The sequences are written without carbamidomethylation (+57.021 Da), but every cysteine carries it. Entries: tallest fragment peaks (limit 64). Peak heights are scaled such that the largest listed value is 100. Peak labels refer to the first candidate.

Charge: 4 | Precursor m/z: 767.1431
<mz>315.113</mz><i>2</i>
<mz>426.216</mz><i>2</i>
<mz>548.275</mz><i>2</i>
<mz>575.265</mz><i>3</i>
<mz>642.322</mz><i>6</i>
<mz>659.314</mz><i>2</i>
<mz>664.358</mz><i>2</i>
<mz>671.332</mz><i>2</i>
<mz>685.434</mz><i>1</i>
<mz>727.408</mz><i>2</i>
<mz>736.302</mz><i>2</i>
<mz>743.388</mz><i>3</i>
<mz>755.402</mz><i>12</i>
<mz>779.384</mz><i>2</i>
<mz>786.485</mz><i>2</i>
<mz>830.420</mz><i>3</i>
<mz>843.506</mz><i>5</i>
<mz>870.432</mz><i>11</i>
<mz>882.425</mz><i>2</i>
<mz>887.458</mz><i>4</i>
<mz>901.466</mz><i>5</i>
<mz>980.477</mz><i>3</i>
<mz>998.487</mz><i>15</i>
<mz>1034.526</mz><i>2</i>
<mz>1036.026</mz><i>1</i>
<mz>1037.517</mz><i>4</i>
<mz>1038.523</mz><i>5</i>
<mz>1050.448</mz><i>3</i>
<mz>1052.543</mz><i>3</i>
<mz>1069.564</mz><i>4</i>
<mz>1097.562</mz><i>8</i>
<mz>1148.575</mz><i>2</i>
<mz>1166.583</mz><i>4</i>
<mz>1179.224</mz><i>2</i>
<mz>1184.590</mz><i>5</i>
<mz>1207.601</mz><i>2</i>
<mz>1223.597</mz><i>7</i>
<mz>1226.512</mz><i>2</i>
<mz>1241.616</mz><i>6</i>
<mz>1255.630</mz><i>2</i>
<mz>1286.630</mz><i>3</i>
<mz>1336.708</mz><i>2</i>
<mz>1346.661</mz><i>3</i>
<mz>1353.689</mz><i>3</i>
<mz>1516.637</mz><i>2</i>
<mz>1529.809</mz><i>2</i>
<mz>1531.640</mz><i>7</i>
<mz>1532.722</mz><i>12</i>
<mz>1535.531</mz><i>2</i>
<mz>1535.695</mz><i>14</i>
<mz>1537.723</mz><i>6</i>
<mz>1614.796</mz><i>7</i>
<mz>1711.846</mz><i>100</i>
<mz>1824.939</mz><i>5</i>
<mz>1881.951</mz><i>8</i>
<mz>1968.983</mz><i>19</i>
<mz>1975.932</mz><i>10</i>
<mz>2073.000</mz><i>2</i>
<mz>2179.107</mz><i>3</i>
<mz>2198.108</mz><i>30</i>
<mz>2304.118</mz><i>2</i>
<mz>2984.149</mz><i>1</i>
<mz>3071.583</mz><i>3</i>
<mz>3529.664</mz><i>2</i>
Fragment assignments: 426.216 y4+; 743.388 y7+; 830.420 y8+; 901.466 y9+; 1038.523 y10+; 779.384 y14++; 1614.796 y15+; 1711.846 y16+; 1824.939 y17+; 1881.951 y18+; 1968.983 y19+; 1034.526 y20++; 642.322 b6+; 755.402 b7+; 870.432 b8+; 998.487 b9+; 1097.562 b10+; 1184.590 b11+; 1241.616 b12+; 2179.107 y21-NH3+; 980.477 b9-H2O+; 1166.583 b11-H2O+; 1223.597 b12-H2O+; 1336.708 b13-H2O+; 882.425 b17-H2O++; 1255.630 b24-NH3++; 727.408 a7+; 1069.564 a10+; 315.113 int. PGC; 575.265 int. PGCIF
Best match: GLRDEALDQVSGIPGCIFVHASGFIGGHR 99%
Modified residues: only the fixed ones; Elemental formula: C134H209N41O40S; Error: +4.3 ppm; Matched intensity: 64%; Bond coverage: 15 of 28; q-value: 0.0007; Source protein: MYG1 exonuclease (MYG1, Q9HB07); Protein positions: 325-353; Order taken from the database: G1-A6, C16-V19, G23-I25, G26-R29

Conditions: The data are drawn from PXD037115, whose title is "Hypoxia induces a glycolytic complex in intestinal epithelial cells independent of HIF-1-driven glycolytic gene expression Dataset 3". Organism(s): Homo sapiens. The sample: strain: Caco-2; material: cells. Digestion was done with trypsin. Instrument: Q Exactive. Processing: isotope clusters collapsed and converted to charge 1; other peaks left as measured.